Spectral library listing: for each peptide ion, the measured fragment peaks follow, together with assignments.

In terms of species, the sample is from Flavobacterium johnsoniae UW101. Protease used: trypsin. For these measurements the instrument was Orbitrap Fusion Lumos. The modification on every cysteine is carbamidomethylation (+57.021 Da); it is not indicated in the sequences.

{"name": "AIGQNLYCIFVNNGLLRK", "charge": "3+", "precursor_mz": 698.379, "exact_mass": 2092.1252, "peaks": [[157.133, 100, "a2+"], [160.787, 7], [169.570, 6], [175.118, 13], [178.219, 7], [183.150, 6], [185.128, 23, "b2+"], [186.086, 27, "internal-GQ"], [193.347, 7], [196.010, 8], [197.128, 6], [212.102, 13], [226.118, 9], [228.134, 16, "internal-NL"], [229.117, 6], [246.126, 12], [251.150, 7], [283.103, 8], [300.130, 27, "internal-GQN"], [324.101, 13, "internal-YC"], [385.754, 7], [391.196, 8, "internal-NLY"], [398.181, 15], [412.298, 7], [416.297, 9, "y3+"], [437.185, 8, "internal-LYC"], [474.697, 17], [482.308, 12], [484.253, 10, "b5+"], [648.322, 15], [667.371, 15, "y11++"], [681.329, 20], [700.444, 13, "y6+"], [709.321, 9], [748.907, 13, "y12++"], [773.408, 12], [785.403, 63], [797.459, 10, "y7-NH3+"], [805.443, 9, "y13++"], [807.545, 10], [814.487, 50, "y7+"], [862.863, 9], [898.492, 22], [913.554, 42, "y8+"], [936.586, 9], [955.508, 10], [1019.423, 17], [1035.546, 25], [1043.591, 11, "y9-NH3+"], [1060.623, 75, "y9+"], [1148.625, 8], [1149.628, 9], [1173.705, 30, "y10+"], [1333.736, 42, "y11+"], [1496.800, 26, "y12+"]]}
Assignment confidence: firm

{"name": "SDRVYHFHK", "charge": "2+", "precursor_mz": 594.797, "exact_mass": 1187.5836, "peaks": [[110.071, 76, "imm. H"], [120.080, 10, "imm. F"], [129.102, 17, "y1-H2O+"], [130.086, 8, "y1-NH3+"], [147.112, 13, "y1+"], [156.076, 20], [175.118, 5], [178.209, 2], [185.164, 9], [213.159, 4], [224.118, 2], [248.150, 3], [257.139, 8, "internal-HF-CO"], [266.161, 25, "y2-H2O+"], [268.108, 3], [284.171, 38, "y2+"], [285.134, 16, "internal-HF"], [303.144, 4], [342.140, 6, "b3-NH3+"], [359.166, 6, "b3+"], [365.685, 9], [379.682, 15, "b6++"], [406.720, 4], [413.228, 3, "y3-H2O+"], [429.720, 3], [431.239, 13, "y3+"], [439.219, 5], [453.216, 5, "b7++"], [458.233, 3, "b4+"], [488.247, 5], [490.745, 4], [493.771, 7, "y7++"], [499.238, 3], [499.750, 3], [507.748, 32], [512.740, 4, "b8-H2O++"], [521.746, 14, "b8++"], [530.751, 34], [562.281, 3], [562.781, 3], [568.296, 3, "y4+"], [585.793, 19, "p-H2O++"], [621.298, 12, "b5+"], [646.349, 3], [703.368, 7], [730.362, 13, "a6+"], [741.333, 5, "b6-NH3+"], [742.359, 3], [758.356, 61, "b6+"], [775.382, 2], [830.426, 3, "y6+"], [860.404, 2], [877.430, 63, "a7+"], [887.418, 3, "b7-H2O+"], [888.394, 3, "b7-NH3+"], [905.424, 100, "b7+"], [923.436, 4], [958.451, 2], [975.483, 11], [1014.491, 7, "a8+"], [1034.356, 2], [1042.484, 12, "b8+"], [1060.494, 12], [1093.954, 2]]}
Assignment confidence: firm

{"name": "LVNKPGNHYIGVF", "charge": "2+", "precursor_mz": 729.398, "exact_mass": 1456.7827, "peaks": [[129.102, 52], [136.075, 38, "imm. Y"], [157.097, 10], [166.086, 21, "y1+"], [185.165, 100, "a2+"], [209.092, 14], [213.160, 60, "b2+"], [214.086, 12], [214.119, 7], [226.118, 45], [243.145, 61], [249.160, 11], [265.155, 7, "y2+"], [277.155, 9], [299.138, 7], [327.202, 26, "b3+"], [334.177, 9, "internal-YIG"], [342.214, 6, "internal-VNK"], [378.189, 13], [392.198, 9], [406.184, 14, "internal-PGNH"], [416.744, 26], [430.741, 34, "b8++"], [489.761, 6], [491.249, 11], [498.275, 69], [512.272, 32, "b9++"], [527.289, 7], [539.297, 6], [540.785, 13], [541.252, 16], [554.816, 9], [555.318, 12], [569.247, 38, "internal-PGNHY"], [597.327, 19, "b11++"], [597.828, 26, "b11++ iso1"], [620.327, 11], [632.863, 9], [648.321, 13], [682.330, 41, "internal-PGNHYI"], [697.344, 7], [723.415, 8, "b7+"], [735.381, 9, "y6+"], [739.352, 20], [810.423, 18], [811.377, 9], [812.391, 8], [838.421, 46], [860.473, 36, "b8+"], [867.448, 7], [875.391, 7], [924.470, 15], [966.516, 8], [981.491, 15], [985.483, 7], [988.500, 7], [1003.499, 72, "y9+"], [1023.540, 14, "b9+"], [1063.533, 8], [1080.558, 19], [1131.591, 11, "y10+"], [1163.566, 7], [1228.613, 8, "y11-NH3+"], [1245.635, 21, "y11+"]]}
Assignment confidence: good
Could also be: LVNKPGNHYGIVF (speculative)

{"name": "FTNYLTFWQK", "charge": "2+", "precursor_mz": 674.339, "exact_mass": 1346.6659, "peaks": [[120.076, 6], [120.080, 100, "imm. F"], [129.102, 38, "y1-H2O+"], [130.086, 10, "y1-NH3+"], [136.075, 22, "imm. Y"], [147.113, 22, "y1+"], [159.092, 18, "imm. W"], [166.085, 7], [169.133, 7], [176.107, 46], [178.217, 6], [185.165, 7], [197.128, 5, "internal-LT-H2O"], [199.180, 7], [201.124, 6], [203.118, 13], [205.098, 5], [213.087, 6], [215.139, 7, "internal-LT"], [216.098, 6, "internal-TN"], [219.149, 9], [221.128, 41, "a2+"], [231.113, 43, "b2-H2O+"], [240.134, 5], [249.123, 25, "b2+"], [250.119, 17, "internal-NY-CO"], [257.161, 8, "y2-H2O+"], [258.145, 17, "y2-NH3+"], [275.172, 15, "y2+"], [277.119, 8], [278.114, 10, "internal-NY"], [298.118, 7], [315.146, 16, "internal-WQ"], [322.189, 7], [334.007, 5], [344.197, 10], [345.156, 11, "b3-H2O+"], [349.188, 5], [363.167, 11, "b3+"], [390.213, 6], [391.197, 6, "internal-NYL"], [401.218, 5], [415.220, 5], [431.272, 5], [450.011, 5], [460.217, 5], [461.252, 24, "y3+"], [474.236, 7], [592.297, 5, "y9-NH3++"], [608.319, 18, "y4+"], [622.255, 5], [657.325, 6], [709.366, 30, "y5+"], [822.451, 32, "y6+"], [850.349, 5], [923.508, 5], [985.515, 23, "y7+"], [995.494, 6], [1006.449, 20], [1007.438, 5], [1031.159, 6], [1099.557, 23, "y8+"], [1200.609, 8, "y9+"], [1211.576, 8]]}
Assignment confidence: firm

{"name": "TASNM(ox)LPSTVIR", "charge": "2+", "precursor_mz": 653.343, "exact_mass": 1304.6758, "peaks": [[120.080, 2], [121.135, 2], [129.102, 4], [136.075, 2], [145.096, 12, "a2+"], [147.112, 3], [156.543, 2], [173.091, 8, "b2+"], [175.118, 7, "y1+"], [202.081, 3, "internal-SN"], [233.131, 3], [260.123, 2, "b3+"], [262.085, 5, "internal-NM(ox)"], [318.187, 3], [349.116, 12, "internal-SNM(ox)"], [356.158, 3, "b4-H2O+"], [359.142, 3], [457.204, 3, "b5-CH4SO+"], [521.198, 3, "b5+"], [526.794, 3], [530.546, 3], [535.303, 6], [575.350, 4, "y5+"], [666.781, 3], [672.402, 100, "y6+"], [769.234, 3], [785.486, 27, "y7+"], [796.469, 3], [868.523, 5, "y8-CH4SO+"], [932.521, 7, "y8+"], [1046.564, 4, "y9+"], [1069.594, 5, "y10-CH4SO+"], [1133.593, 5, "y10+"], [1134.599, 5, "y10+ iso1"], [1144.579, 3], [1159.022, 3]]}
Assignment confidence: firm

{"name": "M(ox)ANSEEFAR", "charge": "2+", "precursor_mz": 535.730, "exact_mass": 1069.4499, "peaks": [[120.080, 5, "imm. F"], [127.086, 17], [129.102, 7], [130.031, 3], [136.075, 3], [148.042, 3], [155.081, 11, "b2-CH4SO+"], [159.075, 3], [166.113, 3], [175.118, 27, "y1+"], [181.096, 6], [185.127, 2], [191.084, 69, "a2+"], [199.107, 3], [202.082, 4, "internal-NS"], [219.079, 40, "b2+"], [224.066, 5], [238.082, 3], [246.155, 15, "y2+"], [246.869, 3], [252.097, 4], [269.123, 8, "b3-CH4SO+"], [273.311, 2], [283.102, 3], [288.100, 3], [293.087, 4], [316.096, 4, "b3-NH3+"], [331.125, 3, "internal-NSE"], [331.219, 5], [333.122, 8, "b3+"], [345.188, 3], [393.223, 24, "y3+"], [408.978, 3], [409.185, 4], [422.131, 3], [431.687, 13], [458.197, 4], [458.690, 3], [467.205, 16], [494.724, 4], [495.716, 3], [503.732, 16, "p-CH4SO++"], [522.266, 33, "y4+"], [527.258, 25], [570.291, 3], [595.261, 4], [633.296, 8, "y5-H2O+"], [651.307, 26, "y5+"], [660.308, 7], [714.333, 3], [724.305, 4], [738.339, 62, "y6+"], [788.365, 7], [818.329, 3], [821.059, 3], [835.356, 24, "y7-NH3+"], [852.380, 100, "y7+"], [856.391, 3], [869.383, 3], [905.408, 3, "y8-H2O+"], [906.391, 7, "y8-NH3+"], [916.378, 7], [923.418, 39, "y8+"], [933.401, 46]]}
Assignment confidence: firm